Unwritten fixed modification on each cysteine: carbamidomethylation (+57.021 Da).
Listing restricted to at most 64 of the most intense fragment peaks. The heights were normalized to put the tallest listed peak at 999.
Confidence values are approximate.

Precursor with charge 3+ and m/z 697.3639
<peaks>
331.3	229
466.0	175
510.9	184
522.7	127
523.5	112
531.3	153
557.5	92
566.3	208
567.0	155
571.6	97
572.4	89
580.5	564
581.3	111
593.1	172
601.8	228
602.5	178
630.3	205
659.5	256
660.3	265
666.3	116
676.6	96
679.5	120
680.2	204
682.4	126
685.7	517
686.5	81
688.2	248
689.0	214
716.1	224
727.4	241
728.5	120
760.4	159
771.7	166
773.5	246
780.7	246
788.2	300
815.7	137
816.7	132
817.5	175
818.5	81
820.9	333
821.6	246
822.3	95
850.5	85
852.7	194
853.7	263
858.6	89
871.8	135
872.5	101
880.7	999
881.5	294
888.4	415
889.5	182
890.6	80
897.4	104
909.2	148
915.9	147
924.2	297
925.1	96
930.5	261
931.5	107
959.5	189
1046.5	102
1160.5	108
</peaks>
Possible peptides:
1. IAHLDPLGINSADLEAESPK - 0.99
Modifications: none
Monoisotopic mass: 2089.0691 Da
Matched intensity: 47%
Observed mass: 2089.070 Da
Residues the ladder does not order: I1-L7, A16-E17, P19-K20
Peak assignments: 331.3 -> y3; 466.0 -> b9++; 531.3 -> y5; 566.3 -> b11++; 580.5 -> y11++; 601.8 -> b12++; 659.5 -> b13++; 660.3 -> y6; 716.1 -> b14++; 760.4 -> b7; 773.5 -> y7; 780.7 -> b15++; 817.5 -> b8; 818.5 -> b8 isotope; 880.7 -> b17++; 888.4 -> y8; 889.5 -> y8 isotope; 924.2 -> b18++; 930.5 -> b9; 931.5 -> b9 isotope; 959.5 -> y9; 1046.5 -> y10; 1160.5 -> y11

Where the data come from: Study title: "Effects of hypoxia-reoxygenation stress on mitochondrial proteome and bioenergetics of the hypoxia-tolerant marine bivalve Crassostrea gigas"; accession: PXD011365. This sample is of Magallana gigas origin. The sample: material: gill mitochondria; extract: phosphoprotein-enriched mitochondrial proteins. Enzyme: trypsin. Expect fragment mass errors of up to 0.5 m/z.